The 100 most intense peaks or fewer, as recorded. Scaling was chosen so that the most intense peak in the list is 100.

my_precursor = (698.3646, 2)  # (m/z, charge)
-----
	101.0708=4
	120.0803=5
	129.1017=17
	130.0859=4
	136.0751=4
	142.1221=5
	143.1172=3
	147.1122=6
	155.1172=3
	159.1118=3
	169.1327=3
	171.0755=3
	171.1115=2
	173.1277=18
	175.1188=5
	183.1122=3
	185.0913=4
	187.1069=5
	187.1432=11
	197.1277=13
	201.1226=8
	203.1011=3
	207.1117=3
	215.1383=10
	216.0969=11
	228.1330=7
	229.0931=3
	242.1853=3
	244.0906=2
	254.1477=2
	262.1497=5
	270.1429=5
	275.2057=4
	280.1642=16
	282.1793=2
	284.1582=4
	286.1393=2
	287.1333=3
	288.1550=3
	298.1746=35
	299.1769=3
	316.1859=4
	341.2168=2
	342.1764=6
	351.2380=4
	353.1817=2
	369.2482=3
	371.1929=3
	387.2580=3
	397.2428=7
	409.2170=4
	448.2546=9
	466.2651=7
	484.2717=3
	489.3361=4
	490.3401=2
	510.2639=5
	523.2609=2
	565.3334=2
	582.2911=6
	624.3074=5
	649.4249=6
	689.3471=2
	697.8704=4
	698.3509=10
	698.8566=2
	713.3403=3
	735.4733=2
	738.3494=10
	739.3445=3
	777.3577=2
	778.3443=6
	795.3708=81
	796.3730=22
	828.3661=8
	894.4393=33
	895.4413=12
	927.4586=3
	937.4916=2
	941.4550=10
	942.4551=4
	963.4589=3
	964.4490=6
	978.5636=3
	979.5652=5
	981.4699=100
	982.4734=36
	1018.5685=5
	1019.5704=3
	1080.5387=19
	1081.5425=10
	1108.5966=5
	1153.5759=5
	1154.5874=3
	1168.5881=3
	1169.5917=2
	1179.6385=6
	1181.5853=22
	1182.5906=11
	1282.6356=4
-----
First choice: LTTVSVGNNTFSR, probability 99%
Formula: C59H98N18O21
Precursor mass error: -0.5 ppm
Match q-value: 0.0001
Protein: Multidrug resistance protein, putative (VC_1675, Q9KRG7)
Protein positions: 35-47
Measured neutral mass: 1394.715 Da
Residues whose order the peaks leave open: none
Fragment matches:
120.0803  imm F
159.1118  internal VS-CO
173.1277  internal TV-CO
175.1188  y1
183.1122  internal TV-H2O
185.0913  internal TT-H2O
187.1069  internal VS
187.1432  a2
197.1277  b2-H2O
201.1226  internal TV
203.1011  internal TT
215.1383  b2
216.0969  internal NT
229.0931  internal NN
262.1497  y2
270.1429  internal TVS-H2O
288.1550  internal TVS
298.1746  b3-H2O
299.1769  b3-H2O isotope
316.1859  b3
397.2428  b4-H2O
409.2170  y3
484.2717  b5-H2O
510.2639  y4
582.2911  y11-H2O++
624.3074  y5
738.3494  y6
777.3577  y7-H2O
778.3443  y7-NH3
795.3708  y7
796.3730  y7 isotope
894.4393  y8
895.4413  y8 isotope
963.4589  y9-H2O
964.4490  y9-NH3
981.4699  y9
982.4734  y9 isotope
1080.5387  y10
1081.5425  y10 isotope
1181.5853  y11
1182.5906  y11 isotope
1282.6356  y12

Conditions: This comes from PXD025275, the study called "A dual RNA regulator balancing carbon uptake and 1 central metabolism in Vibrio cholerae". The analysed material came from Vibrio cholerae O1 biovar El Tor str. N16961. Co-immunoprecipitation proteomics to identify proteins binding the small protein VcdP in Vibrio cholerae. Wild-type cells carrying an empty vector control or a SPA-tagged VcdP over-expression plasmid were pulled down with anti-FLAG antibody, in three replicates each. Experimental condition: material: cell lysate immunoprecipitate; genotype: wild type with SPA-tagged vcdP over-expression plasmid; treatment: anti-FLAG pull-down; medium: LB; time: mid-log phase. The sample was digested using trypsin. The instrument in this experiment was Q Exactive Plus; ions were fragmented by HCD.